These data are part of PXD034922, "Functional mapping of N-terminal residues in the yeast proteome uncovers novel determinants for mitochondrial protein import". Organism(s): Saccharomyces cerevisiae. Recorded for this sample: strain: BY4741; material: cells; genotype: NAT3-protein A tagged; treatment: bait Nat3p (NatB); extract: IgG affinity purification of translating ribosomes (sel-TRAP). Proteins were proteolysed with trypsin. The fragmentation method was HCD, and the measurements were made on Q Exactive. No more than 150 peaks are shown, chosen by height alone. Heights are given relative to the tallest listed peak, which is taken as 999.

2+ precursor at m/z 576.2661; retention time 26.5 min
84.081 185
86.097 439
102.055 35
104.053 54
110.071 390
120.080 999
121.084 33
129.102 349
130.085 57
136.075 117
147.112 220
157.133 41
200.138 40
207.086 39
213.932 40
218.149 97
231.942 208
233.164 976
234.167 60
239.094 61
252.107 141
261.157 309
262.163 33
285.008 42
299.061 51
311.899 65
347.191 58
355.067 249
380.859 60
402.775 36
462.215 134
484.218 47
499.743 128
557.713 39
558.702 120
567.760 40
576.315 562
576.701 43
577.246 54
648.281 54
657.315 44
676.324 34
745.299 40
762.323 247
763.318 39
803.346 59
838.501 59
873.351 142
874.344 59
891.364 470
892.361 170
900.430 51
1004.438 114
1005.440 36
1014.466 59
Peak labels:
120.080  imm F
233.164  a2+
891.364  y8+
86.097  imm L/I
129.102  y1-H2O+
261.157  b2+
762.323  y7+
147.112  y1+
84.081  imm K-NH3
892.361  y8+ isotope
873.351  y8-H2O+
462.215  y4+
1004.438  y9+
234.167  a2+ isotope
347.191  y3+
130.085  y1-NH3+
648.281  y6+
745.299  y7-NH3+
1005.440  y9+ isotope
102.055  imm E
121.084  imm F isotope
262.163  b2+ isotope
Possible identities:
  FLENADDAEK 95%
PTMs: none | Monoisotopic mass: 1150.5142 Da | Bond coverage: 7 of 9 | Protein: Ubiquitin carboxyl-terminal hydrolase 3 (UBP3, Q01477) | Location: 527-536 | Taxon: Saccharomyces cerevisiae | Neutral mass: 1150.518 Da | Residues the ladder does not order: A5-D6, A8-E9